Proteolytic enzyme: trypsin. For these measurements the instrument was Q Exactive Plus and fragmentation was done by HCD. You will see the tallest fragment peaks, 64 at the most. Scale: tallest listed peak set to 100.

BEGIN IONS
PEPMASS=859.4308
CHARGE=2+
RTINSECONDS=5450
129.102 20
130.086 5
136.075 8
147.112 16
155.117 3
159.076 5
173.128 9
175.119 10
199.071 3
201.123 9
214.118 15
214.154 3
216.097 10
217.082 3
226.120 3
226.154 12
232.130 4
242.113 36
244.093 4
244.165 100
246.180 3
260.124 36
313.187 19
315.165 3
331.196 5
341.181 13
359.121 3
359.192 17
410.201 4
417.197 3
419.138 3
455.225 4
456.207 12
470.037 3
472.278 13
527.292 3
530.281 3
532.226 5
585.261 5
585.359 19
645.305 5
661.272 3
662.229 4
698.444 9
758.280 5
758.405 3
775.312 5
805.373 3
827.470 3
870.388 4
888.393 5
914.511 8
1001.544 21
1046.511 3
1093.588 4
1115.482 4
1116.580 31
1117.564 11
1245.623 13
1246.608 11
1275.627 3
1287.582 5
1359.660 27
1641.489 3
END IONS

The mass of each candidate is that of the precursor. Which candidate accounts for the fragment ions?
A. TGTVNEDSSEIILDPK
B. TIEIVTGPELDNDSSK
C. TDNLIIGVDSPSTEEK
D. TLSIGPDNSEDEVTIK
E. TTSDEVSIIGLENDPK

The answer is A, TGTVNEDSSEIILDPK.

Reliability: high
Fragment ions:
147.112 y1 +K
244.165 y2 +P
472.278 y4 +LD
585.359 y5 +I
698.444 y6 +I
914.511 y8 +SE
1001.544 y9 +S
1116.580 y10 +D
1245.623 y11 +E
159.076 b2 +TG
260.124 b3 +T
359.192 b4 +V
1359.660 b13
129.102 y1-H2O
130.086 y1-NH3
226.154 y2-H2O
242.113 b3-H2O
341.181 b4-H2O
455.225 b5-H2O
456.207 b5-NH3
1115.482 b11-H2O
232.130 a3
331.196 a4
173.128 int(TV-CO)
199.071 int(SE-H2O)
201.123 int(TV)
214.118 int(VN)
216.097 int(NE-CO)
217.082 int(SE)
244.093 int(NE)
315.165 int(TVN)
359.121 int(NED)
417.197 int(SSEI)
419.138 int(EDSS)